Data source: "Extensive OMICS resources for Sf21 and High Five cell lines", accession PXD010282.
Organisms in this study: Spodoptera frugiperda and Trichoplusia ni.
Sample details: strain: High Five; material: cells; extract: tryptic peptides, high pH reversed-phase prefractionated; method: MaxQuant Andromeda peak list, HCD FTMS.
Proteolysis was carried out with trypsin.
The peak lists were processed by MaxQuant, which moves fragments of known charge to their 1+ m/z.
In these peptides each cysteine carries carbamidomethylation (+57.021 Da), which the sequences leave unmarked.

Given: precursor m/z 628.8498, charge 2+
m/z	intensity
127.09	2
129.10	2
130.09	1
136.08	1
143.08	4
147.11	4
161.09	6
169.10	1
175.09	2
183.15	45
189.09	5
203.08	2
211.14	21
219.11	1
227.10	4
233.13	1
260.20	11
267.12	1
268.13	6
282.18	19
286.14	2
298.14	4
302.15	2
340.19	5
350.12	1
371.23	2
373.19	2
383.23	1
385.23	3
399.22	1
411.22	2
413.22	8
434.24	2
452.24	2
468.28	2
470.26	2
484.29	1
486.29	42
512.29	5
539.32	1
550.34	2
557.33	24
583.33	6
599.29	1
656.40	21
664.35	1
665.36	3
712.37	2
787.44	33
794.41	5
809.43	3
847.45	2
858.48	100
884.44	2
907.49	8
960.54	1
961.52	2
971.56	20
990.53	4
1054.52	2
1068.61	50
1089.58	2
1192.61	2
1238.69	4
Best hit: STPIAMVAPELK
Chance of being right: 99%
Close rivals: n/a
Elemental formula: C56H97N13O17S; Monoisotopic mass: 1255.6846 Da; Explained intensity: 88%; Cleavages seen: 9 of 11; Neutral mass: 1255.685 Da; Stretches of unproven order: S1-T2, P9-E10
Annotation:
127.09	2	?
129.10	2	y1-H2O
130.09	1	y1-NH3
136.08	1	?
143.08	4	?
147.11	4	y1
161.09	6	a2
169.10	1	internal AP
175.09	2	internal AM-CO
183.15	45	internal PI-CO
189.09	5	b2
203.08	2	internal AM
211.14	21	internal PI
219.11	1	?
227.10	4	internal PE
233.13	1	?
260.20	11	y2
267.12	1	?
268.13	6	b3-H2O
282.18	19	internal PIA
286.14	2	b3
298.14	4	internal APE
302.15	2	internal AMV
340.19	5	internal PEL
350.12	1	?
371.23	2	y3-H2O
373.19	2	internal AMVA
383.23	1	internal TPIA
385.23	3	?
399.22	1	b4
411.22	2	internal APEL
413.22	8	internal PIAM
434.24	2	?
452.24	2	?
468.28	2	y4-H2O
470.26	2	b5
484.29	1	?
486.29	42	y4
512.29	5	internal PIAMV
539.32	1	y5-H2O
550.34	2	?
557.33	24	y5
583.33	6	internal PIAMVA
599.29	1	?
656.40	21	y6
664.35	1	?
665.36	3	?
712.37	2	?
787.44	33	y7
794.41	5	?
809.43	3	?
847.45	2	?
858.48	100	y8
884.44	2	?
907.49	8	?
960.54	1	?
961.52	2	?
971.56	20	y9
990.53	4	?
1054.52	2	?
1068.61	50	y10
1089.58	2	?
1192.61	2	?
1238.69	4	?